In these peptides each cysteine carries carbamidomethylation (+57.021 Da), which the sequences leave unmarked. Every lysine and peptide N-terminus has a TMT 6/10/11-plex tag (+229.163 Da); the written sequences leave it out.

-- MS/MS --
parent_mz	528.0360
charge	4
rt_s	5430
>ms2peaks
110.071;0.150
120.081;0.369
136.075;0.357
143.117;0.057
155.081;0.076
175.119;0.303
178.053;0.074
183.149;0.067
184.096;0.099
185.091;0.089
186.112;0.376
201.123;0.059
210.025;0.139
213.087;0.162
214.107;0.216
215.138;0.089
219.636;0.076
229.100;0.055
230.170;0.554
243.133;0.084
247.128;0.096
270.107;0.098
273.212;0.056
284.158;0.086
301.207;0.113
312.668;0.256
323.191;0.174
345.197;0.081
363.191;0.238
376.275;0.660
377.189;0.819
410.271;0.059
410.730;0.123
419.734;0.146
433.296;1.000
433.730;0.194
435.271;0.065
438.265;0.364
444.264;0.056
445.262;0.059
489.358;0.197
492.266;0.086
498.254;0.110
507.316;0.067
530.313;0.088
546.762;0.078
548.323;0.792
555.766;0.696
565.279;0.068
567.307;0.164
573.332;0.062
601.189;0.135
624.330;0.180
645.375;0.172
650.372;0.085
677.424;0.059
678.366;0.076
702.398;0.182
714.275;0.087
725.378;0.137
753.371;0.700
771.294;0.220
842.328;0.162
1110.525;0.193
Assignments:
ion	m/z
immonium H	110.071
int. GP	155.081
int. PD-CO	185.091
int. PD	213.087
int. EI-CO	215.138
b2^2	219.636
whole tag	230.170
int. EI	243.133
int. GPD	270.107
a1	273.212
b3^2	284.158
b1	301.207
b4^2	312.668
y4^2	323.191
y1	376.275
b5^2	377.189
a2	410.271
y2	433.296
b6^2	433.730
b2	438.265
b7^2	498.254
y3-H2O	530.313
b8-H2O^2	546.762
y3	548.323
b8^2	555.766
b3	567.307
b4	624.330
y4	645.375
y5	702.398
a5	725.378
b5	753.371
b8	1110.525
Rank 1: AHEGEIEDLALGPDGK
Probability: 99%
Modified residues: only the fixed ones
Molecular formula: C86[13C]8H151N21[15N]2O31
Monoisotopic mass: 2108.1155 Da
Error: -0.3 ppm
Intensity explained: 67%
Protein match: Guanine nucleotide-exchange factor SEC12 (PREB, Q9HCU5)
Position in protein: 194-209

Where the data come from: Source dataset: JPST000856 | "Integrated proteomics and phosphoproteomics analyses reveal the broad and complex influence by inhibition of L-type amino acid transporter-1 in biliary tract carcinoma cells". The specimen is from Homo sapiens. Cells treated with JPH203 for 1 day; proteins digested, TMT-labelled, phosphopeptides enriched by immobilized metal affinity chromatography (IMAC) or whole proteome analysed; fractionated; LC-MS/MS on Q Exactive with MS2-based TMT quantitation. Recorded for this sample: strain: KKU-213; material: biliary tract cancer cells; extract: whole proteome. Protease: trypsin. Measurements were performed with Q Exactive as the instrument.